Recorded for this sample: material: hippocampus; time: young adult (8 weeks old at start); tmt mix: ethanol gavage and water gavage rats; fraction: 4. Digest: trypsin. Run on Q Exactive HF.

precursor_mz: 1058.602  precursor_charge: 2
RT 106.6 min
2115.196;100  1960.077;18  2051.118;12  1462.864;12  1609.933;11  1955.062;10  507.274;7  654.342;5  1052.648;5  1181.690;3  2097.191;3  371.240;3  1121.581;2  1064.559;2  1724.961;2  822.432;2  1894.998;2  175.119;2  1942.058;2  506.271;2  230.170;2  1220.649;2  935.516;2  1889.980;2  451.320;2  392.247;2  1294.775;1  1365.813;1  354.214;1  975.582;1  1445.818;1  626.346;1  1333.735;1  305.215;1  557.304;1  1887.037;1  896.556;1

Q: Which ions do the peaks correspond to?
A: {"y14": 1462.86, "y15": 1609.93, "b2": 507.27, "b3": 654.34, "y10": 1052.65, "y11": 1181.69, "y3": 371.24, "b8": 1121.58, "b7": 1064.56, "y16": 1724.96, "b5": 822.43, "y1": 175.12, "b9": 1220.65, "b6": 935.52, "b1": 392.25, "y12": 1294.78, "y13": 1365.81, "y3-NH3": 354.21, "a3": 626.35, "b10": 1333.74, "cleaved tag": 305.22, "y5": 557.30, "y8": 896.56}

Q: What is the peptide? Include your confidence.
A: (+304.21)-SDFPAIEGVLLLGEPVR, high

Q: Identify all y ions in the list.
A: y1, y3, y5, y8, y10, y11, y12, y13, y14, y15 and y16.

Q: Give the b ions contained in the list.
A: b1, b2, b3, b5, b6, b7, b8, b9 and b10.

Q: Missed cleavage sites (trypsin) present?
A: Zero.

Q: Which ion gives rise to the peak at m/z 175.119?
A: m/z 175.119 is identified as y1, representing the last residue (R), charge 1+.